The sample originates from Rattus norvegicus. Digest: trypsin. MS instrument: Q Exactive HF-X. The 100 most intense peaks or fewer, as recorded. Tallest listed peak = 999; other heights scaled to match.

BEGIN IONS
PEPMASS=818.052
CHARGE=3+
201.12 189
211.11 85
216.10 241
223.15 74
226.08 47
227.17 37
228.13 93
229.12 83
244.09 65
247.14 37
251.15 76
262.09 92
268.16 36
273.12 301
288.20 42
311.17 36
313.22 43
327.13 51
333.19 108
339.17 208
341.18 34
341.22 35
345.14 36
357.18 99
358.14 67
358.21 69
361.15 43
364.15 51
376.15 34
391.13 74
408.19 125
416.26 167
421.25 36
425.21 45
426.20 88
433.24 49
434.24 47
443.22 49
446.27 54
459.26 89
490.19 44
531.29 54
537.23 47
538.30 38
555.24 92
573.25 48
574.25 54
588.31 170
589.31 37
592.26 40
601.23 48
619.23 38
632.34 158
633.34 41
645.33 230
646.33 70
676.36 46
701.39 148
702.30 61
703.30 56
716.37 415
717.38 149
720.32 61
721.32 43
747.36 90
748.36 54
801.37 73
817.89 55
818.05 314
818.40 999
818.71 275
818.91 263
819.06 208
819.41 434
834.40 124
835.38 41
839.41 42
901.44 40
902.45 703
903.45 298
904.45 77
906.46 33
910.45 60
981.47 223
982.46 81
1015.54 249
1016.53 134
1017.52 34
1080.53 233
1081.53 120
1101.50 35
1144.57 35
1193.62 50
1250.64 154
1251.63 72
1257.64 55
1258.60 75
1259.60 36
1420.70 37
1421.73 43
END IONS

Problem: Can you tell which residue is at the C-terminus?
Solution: That is arginine (R).

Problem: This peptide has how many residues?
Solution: The peptide is 20 residues long.

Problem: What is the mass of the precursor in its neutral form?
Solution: 2451.134 Da, which is the difference m/z − 1.00728 multiplied by 3.

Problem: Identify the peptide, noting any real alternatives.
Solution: EVQSEFVEVM[+15.9949]NEIWANDQIR - 99%

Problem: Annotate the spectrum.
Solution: a2 = 201.12; b2-H2O = 211.11; b2 = 229.12; y2 = 288.20; QSE-H2O internal = 327.13; b3-H2O = 339.17; QSE internal = 345.14; b3 = 357.18; SEF internal = 364.15; M[+15.9949]NE internal = 391.13; y3 = 416.26; b4-H2O = 426.20; y7-NH3²⁺ = 443.22; y4 = 531.29; b5-H2O = 555.24; b5 = 573.25; y5 = 645.33; y5 isotope = 646.33; b6-H2O = 702.30; b6-H2O isotope = 703.30; y6 = 716.37; y6 isotope = 717.38; b6 = 720.32; b6 isotope = 721.32; b7-H2O = 801.37; precursor³⁺ = 818.05; y7 = 902.45; y7 isotope = 903.45; y7 2nd isotope = 904.45; y8 = 1015.54; y9 = 1144.57; y10 = 1258.60; y10 isotope = 1259.60

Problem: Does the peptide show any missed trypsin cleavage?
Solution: Zero missed sites.